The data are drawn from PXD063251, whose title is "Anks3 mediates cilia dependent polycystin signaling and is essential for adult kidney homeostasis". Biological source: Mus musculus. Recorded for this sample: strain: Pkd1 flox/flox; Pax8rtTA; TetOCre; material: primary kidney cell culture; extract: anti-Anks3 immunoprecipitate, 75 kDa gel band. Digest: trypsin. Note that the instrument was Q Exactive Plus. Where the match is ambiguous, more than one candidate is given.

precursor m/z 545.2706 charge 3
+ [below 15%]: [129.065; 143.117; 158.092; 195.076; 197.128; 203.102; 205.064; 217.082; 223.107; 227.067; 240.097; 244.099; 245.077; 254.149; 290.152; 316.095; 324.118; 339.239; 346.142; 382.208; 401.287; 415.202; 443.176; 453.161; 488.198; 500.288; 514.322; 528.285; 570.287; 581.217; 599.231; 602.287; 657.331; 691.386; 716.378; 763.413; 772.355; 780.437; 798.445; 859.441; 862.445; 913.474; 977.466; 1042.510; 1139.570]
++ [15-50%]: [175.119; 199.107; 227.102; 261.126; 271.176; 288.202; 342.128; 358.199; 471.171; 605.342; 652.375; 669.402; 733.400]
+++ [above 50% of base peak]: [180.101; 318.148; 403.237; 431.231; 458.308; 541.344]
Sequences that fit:
  IM(ox)GIPEDEQM(ox)GLLR [0.99]
Modifications: oxidation on M2 and oxidation on M10
Calculated mass: 1632.7851 Da
Mass error: +3.0 ppm
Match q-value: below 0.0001
Source protein: Myosin-9 (Myh9, Q8VDD5)
Species: Mus musculus
Measured neutral mass: 1632.790 Da
Residues the ladder does not order: I1-M2
Matched peaks: 158.092 y1-NH3, 175.119 y1, 197.128 b2-CH4SO, 199.107 int. PE-CO, 205.064 int. M(ox)G, 217.082 int. ED-CO, 227.067 int. ED-H2O, 227.102 int. PE, 245.077 int. ED, 254.149 b3-CH4SO, 261.126 b2, 271.176 y2-NH3, 288.202 y2, 290.152 a3, 318.148 b3, 324.118 int. PED-H2O, 342.128 int. PED, 401.287 y3, 403.237 a4, 415.202 int. M(ox)GIP, 431.231 b4, 458.308 y4, 471.171 int. PEDE, 500.288 a5, 528.285 b5, 541.344 y5-CH4SO, 570.287 y10-CH4SO²⁺, 599.231 int. PEDEQ, 602.287 y10²⁺, 605.342 y5, 657.331 b6, 669.402 y6-CH4SO, 716.378 y6-NH3, 733.400 y6, 772.355 b7, 798.445 y7-CH4SO, 862.445 y7, 913.474 y8-CH4SO, 977.466 y8, 1042.510 y9-CH4SO, 1139.570 y10-CH4SO